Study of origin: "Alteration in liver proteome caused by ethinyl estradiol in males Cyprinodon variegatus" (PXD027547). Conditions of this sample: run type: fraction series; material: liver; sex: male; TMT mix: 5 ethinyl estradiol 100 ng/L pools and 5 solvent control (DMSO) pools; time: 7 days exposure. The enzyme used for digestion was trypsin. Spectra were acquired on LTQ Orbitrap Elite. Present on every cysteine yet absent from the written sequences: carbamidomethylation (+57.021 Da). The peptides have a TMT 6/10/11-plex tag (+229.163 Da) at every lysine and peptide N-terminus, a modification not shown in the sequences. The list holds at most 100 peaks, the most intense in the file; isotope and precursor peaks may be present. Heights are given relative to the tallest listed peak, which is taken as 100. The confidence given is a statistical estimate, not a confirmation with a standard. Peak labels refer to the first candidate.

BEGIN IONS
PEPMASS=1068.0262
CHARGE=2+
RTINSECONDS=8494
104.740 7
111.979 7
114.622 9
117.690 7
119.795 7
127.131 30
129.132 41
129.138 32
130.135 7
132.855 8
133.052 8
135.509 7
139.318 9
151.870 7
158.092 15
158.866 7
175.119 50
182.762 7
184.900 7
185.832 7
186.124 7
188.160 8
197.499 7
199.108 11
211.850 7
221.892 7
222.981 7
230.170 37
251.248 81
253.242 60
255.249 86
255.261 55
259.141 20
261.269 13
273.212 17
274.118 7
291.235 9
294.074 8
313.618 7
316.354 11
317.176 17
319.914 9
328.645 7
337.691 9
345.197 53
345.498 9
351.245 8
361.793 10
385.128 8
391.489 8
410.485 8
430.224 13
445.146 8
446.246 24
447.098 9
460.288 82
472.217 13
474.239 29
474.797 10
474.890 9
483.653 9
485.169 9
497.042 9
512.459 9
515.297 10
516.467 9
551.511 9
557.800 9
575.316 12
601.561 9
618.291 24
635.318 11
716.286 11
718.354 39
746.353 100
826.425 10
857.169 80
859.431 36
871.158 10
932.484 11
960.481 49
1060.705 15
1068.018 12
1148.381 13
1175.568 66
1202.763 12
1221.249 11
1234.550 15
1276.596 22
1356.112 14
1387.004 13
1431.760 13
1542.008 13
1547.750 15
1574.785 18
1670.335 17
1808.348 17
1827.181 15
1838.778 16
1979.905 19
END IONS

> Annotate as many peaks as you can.
y1 +R 175.12; y4 +ALT 460.29; y5 +D 575.32; y10 1175.57; y14 1574.79; b1 +D 345.20; b2 +E 474.24; b4 +SG 618.29; b5 +Q 746.35; b6 +L 859.43; b7 +T 960.48; y1-NH3 158.09; y2-NH3 259.14; a2 446.25; a5 718.35; a7 932.48; int(PTSW) 472.22; int(PTSWED) 716.29; intact tag 230.17; reporter 127.13; reporter 129.13; reporter 129.14; reporter 130.14

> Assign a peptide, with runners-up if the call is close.
DESGQLTPTSWEDALTR [near certain]

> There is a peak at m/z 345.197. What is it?
The ion b1 accounts for m/z 345.197: the first residue (D), charge 1+.

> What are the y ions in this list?
y1, y4, y5, y10 and y14.